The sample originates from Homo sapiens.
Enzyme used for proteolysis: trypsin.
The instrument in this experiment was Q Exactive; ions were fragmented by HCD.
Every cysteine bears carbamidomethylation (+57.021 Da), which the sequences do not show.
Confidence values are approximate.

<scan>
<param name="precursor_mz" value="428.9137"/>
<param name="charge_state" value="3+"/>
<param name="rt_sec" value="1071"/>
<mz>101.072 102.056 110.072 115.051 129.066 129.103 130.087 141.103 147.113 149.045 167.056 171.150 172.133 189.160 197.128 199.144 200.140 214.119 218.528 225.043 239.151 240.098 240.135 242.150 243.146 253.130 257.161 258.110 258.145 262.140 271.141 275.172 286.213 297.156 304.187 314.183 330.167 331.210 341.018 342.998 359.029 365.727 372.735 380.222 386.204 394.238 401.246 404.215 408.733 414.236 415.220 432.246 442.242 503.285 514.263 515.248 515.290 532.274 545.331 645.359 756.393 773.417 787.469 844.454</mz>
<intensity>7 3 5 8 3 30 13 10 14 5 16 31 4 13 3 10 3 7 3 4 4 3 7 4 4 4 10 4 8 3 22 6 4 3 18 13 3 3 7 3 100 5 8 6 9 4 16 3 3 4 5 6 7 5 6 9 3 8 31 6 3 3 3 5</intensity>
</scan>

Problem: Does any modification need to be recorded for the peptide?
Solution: Yes, the peptide bears a diglycine remnant of ubiquitin on K3.

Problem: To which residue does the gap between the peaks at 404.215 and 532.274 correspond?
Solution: The two peaks differ by 128.059; this matches glutamine (Q), residue mass 128.059.

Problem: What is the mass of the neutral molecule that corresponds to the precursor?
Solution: Subtract 1.00728 from the m/z and multiply the result by 3: 1283.719 Da.

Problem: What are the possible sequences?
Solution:
* VVK[GG]AQIQEQK 99%

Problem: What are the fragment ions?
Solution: {"a2": 171.15, "y1-H2O": 129.10, "y1": 147.11, "y1-NH3": 130.09, "y2-H2O": 257.16, "b2": 199.14, "y4-NH3": 515.25, "y3-H2O": 386.20, "y2-NH3": 258.15, "y4": 532.27, "Q immonium": 101.07, "internal-K[GG]AQ": 442.24, "y5": 645.36, "y2": 275.17, "y4-H2O": 514.26, "y7": 844.45, "y6-NH3": 756.39, "y3": 404.22, "y6": 773.42, "E immonium": 102.06}

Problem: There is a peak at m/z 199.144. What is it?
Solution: Identity of m/z 199.144: b2 - the first 2 residues (VV), charge 1+.

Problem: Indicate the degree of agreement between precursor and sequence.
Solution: The calculated m/z is 428.9139, so the error is -0.4 ppm.

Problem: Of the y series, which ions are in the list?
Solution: y1, y2, y3, y4, y5, y6 and y7.

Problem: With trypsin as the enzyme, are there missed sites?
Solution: None present.